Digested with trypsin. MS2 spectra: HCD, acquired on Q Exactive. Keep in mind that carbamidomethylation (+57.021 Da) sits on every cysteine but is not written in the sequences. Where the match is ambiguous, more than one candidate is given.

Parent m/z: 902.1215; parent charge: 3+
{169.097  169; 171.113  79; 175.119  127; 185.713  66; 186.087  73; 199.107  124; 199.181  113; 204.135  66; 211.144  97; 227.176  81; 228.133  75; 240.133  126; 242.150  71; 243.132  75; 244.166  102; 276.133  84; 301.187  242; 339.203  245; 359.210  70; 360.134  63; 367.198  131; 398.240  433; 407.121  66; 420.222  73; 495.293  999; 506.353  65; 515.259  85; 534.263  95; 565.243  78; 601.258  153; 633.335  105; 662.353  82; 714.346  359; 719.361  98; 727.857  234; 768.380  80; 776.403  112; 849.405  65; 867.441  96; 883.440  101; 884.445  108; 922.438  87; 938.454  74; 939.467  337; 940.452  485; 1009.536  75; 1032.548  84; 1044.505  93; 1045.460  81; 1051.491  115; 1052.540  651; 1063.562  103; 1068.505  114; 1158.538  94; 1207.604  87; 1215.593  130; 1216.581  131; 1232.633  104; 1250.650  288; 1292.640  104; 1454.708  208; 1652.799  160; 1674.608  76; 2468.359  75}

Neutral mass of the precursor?
Mass (neutral) 2703.343 Da, computed as (m/z − 1.00728) × 3.

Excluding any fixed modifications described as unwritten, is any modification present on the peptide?
No modifications to list.

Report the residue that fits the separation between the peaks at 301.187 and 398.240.
The peaks are 97.053 apart, matching proline (P) with residue mass 97.053.

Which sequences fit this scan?
PIQPGPEGYIPTPAAFQGCDLPPPGK (prob. 99%)

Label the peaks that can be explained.
mz,ion
169.10,internal PA
171.11,internal PT-CO
186.09,internal QG
199.11,internal PT
204.14,y2
211.14,b2
240.13,internal PAA
242.15,internal IQ
276.13,internal FQ
301.19,y3
339.20,b3
367.20,internal PTPA
398.24,y4
495.29,y5
515.26,internal PAAFQ
601.26,internal PGPEGY
719.36,b7
727.86,y14 2+
776.40,b8
883.44,y8
884.45,y8 M+1
922.44,b9-NH3
939.47,b9
940.45,y9
1051.49,y10-NH3
1052.54,b10
1068.51,y10
1215.59,y11
1232.63,b12-H2O
1250.65,b12
1454.71,y14
1652.80,y16

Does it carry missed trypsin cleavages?
None were missed.